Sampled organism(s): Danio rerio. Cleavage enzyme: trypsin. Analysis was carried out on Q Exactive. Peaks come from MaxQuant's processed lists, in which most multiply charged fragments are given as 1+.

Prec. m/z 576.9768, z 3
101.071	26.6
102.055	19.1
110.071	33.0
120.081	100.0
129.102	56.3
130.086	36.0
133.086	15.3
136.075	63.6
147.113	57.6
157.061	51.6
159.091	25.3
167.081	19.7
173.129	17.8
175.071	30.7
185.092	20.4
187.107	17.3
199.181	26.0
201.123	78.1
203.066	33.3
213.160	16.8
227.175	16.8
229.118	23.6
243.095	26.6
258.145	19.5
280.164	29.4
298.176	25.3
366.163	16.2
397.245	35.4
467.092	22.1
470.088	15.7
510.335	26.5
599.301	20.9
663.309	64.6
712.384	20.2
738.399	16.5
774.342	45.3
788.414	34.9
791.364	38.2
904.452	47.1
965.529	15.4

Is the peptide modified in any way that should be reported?
Yes. Modification entry: carbamidomethylation on C11.

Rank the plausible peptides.
SDPSIVLLLQC(cam)DLQK (prob. 0.99)

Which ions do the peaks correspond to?
101.071  imm(Q)
129.102  y1-18
130.086  y1-17
147.113  y1
175.071  a2
203.066  b2
258.145  y2-17
280.164  internal PSI-18
298.176  internal PSI
397.245  internal PSIV
599.301  b6
663.309  y5
712.384  b7
774.342  y6-17
791.364  y6
904.452  y7

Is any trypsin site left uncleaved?
Missed cleavages: none.

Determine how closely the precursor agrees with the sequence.
The theoretical value, m/z 576.9782, yields a relative error of -2.4 ppm.

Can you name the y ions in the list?
y1, y5, y6 and y7.